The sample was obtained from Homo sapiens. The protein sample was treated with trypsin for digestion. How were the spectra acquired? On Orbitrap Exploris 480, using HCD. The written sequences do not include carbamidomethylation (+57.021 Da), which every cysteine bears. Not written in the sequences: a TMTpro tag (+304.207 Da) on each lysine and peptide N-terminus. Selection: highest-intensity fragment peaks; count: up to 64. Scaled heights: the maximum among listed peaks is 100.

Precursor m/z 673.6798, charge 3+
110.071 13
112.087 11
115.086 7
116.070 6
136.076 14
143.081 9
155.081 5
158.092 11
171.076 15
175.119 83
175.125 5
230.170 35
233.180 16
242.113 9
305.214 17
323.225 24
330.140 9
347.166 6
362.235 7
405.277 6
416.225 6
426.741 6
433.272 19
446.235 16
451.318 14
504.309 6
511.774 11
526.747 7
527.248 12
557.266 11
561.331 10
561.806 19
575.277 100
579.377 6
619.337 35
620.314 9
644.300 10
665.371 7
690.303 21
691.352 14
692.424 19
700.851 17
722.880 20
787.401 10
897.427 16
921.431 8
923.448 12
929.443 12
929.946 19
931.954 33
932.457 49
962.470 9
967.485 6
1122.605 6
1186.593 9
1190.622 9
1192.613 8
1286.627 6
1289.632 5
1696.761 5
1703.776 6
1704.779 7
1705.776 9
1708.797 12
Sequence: QADYDKDEVGDR
Estimated confidence: 99%
Close rivals: -
Mass error: -1.3 ppm | Bond coverage: 9 of 11 | Source protein: Thrombospondin-2 (THBS2, P35442) | Precursor neutral mass: 2018.018 Da | Residues whose order the peaks leave open: Y4-D5, G10-D11
Peaks accounted for:
* 112.09 = imm R-NH3
* 136.08 = imm Y
* 158.09 = y_1-NH3+
* 175.12 = y_1+
* 305.21 = tag ion
* 330.14 = y_3-NH3+
* 347.17 = y_3+
* 405.28 = a_1+
* 433.27 = b_1+
* 446.24 = y_4+
* 504.31 = b_2+
* 557.27 = y_5-H2O+
* 561.81 = y_7++
* 575.28 = y_5+
* 619.34 = b_3+
* 665.37 = b_6++
* 690.30 = y_6+
* 700.85 = y_9++
* 722.88 = b_7++
* 787.40 = b_8++
* 897.43 = b_5+
* 1122.61 = y_7+